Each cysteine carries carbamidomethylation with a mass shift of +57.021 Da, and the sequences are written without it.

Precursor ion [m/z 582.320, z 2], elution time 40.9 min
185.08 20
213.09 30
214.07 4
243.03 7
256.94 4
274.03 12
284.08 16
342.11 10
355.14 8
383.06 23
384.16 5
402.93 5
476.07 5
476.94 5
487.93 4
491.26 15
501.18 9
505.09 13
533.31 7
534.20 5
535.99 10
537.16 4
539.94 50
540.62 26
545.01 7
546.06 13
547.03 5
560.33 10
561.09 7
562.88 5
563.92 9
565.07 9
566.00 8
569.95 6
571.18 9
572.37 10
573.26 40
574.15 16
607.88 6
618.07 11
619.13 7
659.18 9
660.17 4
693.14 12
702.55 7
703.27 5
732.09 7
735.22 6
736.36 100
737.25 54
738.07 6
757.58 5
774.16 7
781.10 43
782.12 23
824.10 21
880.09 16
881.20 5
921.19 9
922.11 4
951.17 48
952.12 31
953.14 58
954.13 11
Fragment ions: y4 (505.09), y5 +I (618.07), y6 +Y (781.10), y7 +V (880.09), y8 +A (951.17), y8^2 (476.07), b2 +VI (213.09), b3 +A (284.08), b4 +V (383.06), b5 +Y (546.06), b6 +I (659.18), b7 +D (774.16), y2-H2O (243.03), y4-NH3 (487.93), a2 (185.08), a4 (355.14), parent-H2O^2 (573.26), b4 iso1 (384.16), b5 iso1 (547.03), b6 iso1 (660.17), y6 iso1 (782.12), y7 iso1 (881.20), y8 iso1 (952.12)
ID: VIAVYIDENK
Confidence: 0.99
Modified residues: none; Elemental formula: C53H86N12O17; Explained intensity: 40%; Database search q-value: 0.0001; Order not shown by the fragments: V1-I2, E8-K10

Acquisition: enzyme=trypsin. Tandem mass spectra were obtained by CID. The fragment scans are low resolution (about ±0.5 m/z).